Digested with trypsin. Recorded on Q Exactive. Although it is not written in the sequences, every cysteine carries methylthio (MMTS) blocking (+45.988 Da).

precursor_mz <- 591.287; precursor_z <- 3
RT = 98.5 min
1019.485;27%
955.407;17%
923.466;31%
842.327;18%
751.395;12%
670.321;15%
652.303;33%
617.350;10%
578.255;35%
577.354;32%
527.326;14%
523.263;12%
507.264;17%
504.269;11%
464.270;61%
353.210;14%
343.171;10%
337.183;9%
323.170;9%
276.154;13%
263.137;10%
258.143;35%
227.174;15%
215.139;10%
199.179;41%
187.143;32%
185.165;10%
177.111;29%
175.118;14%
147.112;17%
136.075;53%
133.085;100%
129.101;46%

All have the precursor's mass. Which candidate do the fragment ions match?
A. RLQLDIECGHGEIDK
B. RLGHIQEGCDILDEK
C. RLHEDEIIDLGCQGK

B
Count of matched b and y ions: 2 for A, 8 for B and 1 for C.

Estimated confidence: 99%
Peak assignments: [(129.101, "y1-H2O"), (147.112, "y1"), (258.143, "y2-H2O"), (276.154, "y2"), (353.210, "b6²⁺"), (464.270, "b4"), (504.269, "y4"), (577.354, "b5"), (578.255, "b10²⁺"), (617.350, "y5")]